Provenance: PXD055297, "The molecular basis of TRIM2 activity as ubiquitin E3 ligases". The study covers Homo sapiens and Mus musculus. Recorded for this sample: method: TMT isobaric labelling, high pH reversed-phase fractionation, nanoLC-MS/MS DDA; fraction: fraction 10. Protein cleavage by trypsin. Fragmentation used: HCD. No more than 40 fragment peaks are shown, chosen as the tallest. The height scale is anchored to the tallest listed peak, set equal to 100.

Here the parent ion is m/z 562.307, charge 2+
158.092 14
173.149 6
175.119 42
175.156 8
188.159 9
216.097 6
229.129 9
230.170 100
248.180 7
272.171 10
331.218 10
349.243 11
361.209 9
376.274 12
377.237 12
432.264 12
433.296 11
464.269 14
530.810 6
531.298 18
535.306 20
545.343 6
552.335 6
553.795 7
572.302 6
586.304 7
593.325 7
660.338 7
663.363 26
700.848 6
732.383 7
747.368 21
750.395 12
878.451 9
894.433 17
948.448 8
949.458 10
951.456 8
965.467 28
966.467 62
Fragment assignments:
| m/z | ion |
|---|---|
| 175.119 | y1 |
| 660.338 | y6 |
| 747.368 | y7 |
| 377.237 | b1 |
| 464.269 | b2 |
| 535.306 | b3 |
| 663.363 | b4 |
| 750.395 | b5 |
| 878.451 | b6 |
| 158.092 | y1-17 |
| 229.129 | y2-17 |
| 732.383 | b5-18 |
| 349.243 | a1 |
| 553.795 | precursor-17^2 |
| 230.170 | intact tag |
Putative IDs:
1. (tmt)-FSAQSQAR, probability 0.99
Modified residues: a TMT 6/10/11-plex tag on the N-terminus
Chemical formula: C45[13C]4H79N14[15N]O15
Calculated mass: 1122.5985 Da
Cleavages seen: 7 of 7
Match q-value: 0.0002
Precursor neutral mass: 1122.599 Da